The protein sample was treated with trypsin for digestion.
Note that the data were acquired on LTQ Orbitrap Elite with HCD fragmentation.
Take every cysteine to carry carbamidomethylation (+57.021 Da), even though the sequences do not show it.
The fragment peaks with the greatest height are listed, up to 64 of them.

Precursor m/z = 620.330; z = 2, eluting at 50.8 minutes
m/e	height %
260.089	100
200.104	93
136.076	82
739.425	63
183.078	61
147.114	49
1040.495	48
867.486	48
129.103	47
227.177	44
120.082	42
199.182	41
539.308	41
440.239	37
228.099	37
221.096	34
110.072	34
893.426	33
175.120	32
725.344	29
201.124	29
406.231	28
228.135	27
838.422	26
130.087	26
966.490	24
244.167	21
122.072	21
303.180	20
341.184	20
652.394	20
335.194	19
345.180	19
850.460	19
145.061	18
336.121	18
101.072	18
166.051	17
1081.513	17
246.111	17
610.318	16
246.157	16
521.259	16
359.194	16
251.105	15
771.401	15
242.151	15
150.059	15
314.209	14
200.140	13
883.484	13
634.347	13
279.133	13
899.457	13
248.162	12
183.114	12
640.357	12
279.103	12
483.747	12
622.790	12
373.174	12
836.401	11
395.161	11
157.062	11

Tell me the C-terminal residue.
R (arginine).

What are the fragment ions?
imm(Q) at 101.072; imm(H) at 110.072; b2 at 145.061; y1 at 175.120; b3 at 260.089; y3 at 303.180; a4 at 345.180; b4 at 373.174; y4 at 440.239; y5 at 539.308; y6 at 652.394; y7 at 739.425; y8-NH3 at 850.460; y8 at 867.486

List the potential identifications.
SGDIQSIVHAGR
Assignment confidence: confident
Runners-up: none